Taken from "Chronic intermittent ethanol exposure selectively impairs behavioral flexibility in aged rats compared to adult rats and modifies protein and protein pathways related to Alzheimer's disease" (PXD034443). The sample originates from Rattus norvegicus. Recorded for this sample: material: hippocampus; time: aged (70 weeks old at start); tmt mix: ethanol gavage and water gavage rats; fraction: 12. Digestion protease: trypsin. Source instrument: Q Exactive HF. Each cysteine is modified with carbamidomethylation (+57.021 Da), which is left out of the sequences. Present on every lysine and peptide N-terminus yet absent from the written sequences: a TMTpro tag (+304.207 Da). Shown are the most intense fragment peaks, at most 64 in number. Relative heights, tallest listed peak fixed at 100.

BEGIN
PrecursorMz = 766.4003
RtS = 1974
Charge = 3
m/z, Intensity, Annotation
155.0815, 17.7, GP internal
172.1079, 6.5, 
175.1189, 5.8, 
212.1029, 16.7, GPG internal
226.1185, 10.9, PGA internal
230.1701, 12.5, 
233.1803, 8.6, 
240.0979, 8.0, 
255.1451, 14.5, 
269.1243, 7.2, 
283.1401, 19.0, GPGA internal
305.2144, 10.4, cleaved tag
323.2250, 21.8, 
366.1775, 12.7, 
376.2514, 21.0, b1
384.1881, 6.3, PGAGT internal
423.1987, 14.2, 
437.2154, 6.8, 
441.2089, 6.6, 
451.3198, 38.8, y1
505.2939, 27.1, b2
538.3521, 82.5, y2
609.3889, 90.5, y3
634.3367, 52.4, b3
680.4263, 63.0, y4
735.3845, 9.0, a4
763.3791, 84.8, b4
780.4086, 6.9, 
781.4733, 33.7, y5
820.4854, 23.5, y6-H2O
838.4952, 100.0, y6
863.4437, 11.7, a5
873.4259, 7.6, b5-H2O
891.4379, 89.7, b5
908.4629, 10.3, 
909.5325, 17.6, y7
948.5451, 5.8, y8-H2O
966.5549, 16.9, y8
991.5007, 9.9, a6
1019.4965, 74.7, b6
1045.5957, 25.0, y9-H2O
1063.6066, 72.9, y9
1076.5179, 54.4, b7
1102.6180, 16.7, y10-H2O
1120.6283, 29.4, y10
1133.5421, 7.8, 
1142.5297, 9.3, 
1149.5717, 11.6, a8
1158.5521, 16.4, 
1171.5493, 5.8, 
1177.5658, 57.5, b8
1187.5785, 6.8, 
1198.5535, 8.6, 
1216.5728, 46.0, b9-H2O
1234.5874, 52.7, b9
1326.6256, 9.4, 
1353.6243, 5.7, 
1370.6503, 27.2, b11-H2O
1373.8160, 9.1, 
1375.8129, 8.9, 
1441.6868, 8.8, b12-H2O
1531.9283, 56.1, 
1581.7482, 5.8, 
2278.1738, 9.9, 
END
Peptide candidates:
1. AEEEQQGTGPGAGTAASK | secure, 99%
Modified residues: only the fixed ones
Formula: C83[13C]14H159N23[15N]4O36
Monoisotopic mass: 2296.1792 Da
Mass error: -0.1 ppm
Cleavages seen: 17 of 17
Observed mass: 2296.179 Da